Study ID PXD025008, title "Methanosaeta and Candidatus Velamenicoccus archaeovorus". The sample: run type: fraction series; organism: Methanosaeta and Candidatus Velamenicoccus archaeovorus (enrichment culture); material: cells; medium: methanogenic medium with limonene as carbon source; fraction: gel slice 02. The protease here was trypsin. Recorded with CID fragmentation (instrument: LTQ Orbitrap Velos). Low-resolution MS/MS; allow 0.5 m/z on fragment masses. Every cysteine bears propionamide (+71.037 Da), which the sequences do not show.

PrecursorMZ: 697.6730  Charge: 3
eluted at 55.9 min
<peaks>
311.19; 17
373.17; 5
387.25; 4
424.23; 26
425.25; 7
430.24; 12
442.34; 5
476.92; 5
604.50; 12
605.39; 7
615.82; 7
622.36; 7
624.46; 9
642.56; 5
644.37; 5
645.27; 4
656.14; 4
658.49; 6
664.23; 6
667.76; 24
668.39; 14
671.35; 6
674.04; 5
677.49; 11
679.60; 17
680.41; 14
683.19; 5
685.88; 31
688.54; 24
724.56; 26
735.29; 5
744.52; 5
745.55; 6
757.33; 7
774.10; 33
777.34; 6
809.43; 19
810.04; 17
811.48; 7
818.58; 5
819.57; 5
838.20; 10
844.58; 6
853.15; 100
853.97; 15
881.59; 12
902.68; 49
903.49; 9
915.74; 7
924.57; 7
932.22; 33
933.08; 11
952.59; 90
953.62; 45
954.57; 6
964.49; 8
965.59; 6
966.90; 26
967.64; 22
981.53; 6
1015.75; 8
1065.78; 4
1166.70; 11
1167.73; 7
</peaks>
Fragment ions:
b4	387.25
y4	430.24
y11^2	624.46
b7	644.37
y12^2	667.76
y13^2	724.56
b8	757.33
y14^2	774.10
y7	777.34
y15^2	809.43
y16^2	853.15
y17^2	902.68
y18^2	966.90
y9	981.53
Sequence: ASEVSAVLSEHGFSEMSVPK
P(correct): 0.99
Modified residues: none
Monoisotopic mass: 2089.9990 Da
Intensity explained: 35%
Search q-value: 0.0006
Order not shown by the fragments: A1-S2, E10-H11, G12-F13, S14-M16, S17-K20